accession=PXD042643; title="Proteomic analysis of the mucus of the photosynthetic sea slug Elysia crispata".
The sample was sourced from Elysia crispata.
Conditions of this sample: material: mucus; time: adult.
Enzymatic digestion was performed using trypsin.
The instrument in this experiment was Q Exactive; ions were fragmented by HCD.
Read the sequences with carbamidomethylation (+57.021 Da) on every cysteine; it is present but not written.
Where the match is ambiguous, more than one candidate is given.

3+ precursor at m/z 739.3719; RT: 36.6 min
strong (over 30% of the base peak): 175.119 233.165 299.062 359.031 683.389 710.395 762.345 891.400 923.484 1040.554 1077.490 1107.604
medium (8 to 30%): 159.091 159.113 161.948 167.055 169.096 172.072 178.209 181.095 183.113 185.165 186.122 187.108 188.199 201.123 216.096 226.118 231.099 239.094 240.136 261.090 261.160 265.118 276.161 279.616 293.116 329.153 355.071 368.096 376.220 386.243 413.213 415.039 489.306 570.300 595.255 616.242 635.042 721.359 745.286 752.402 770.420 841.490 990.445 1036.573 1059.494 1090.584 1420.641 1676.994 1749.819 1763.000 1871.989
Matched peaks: b10 = 1040.554; y9 = 1077.490; y6 = 762.345; b6 = 683.389; y7 = 891.400; b7-H2O = 752.402; b5 = 570.300; y8 = 990.445; y3 = 413.213; y9-H2O = 1059.494; b7 = 770.420; b3 = 329.153
Call: RGDQLLSVNGVSVEGEYHEK [very strong]
Mods: none
Calculated monoisotopic mass: 2215.0869 Da
Intensity explained: 23%
From protein: Protein lin-7 homolog (RRG08_009897, A0AAE0Y8Y2)
Location: 136-155
Taxon: Elysia crispata
Observed mass: 2215.094 Da
Residues the ladder does not order: R1-D3, Q4-L5, V8-G10, G15-Y17, H18-K20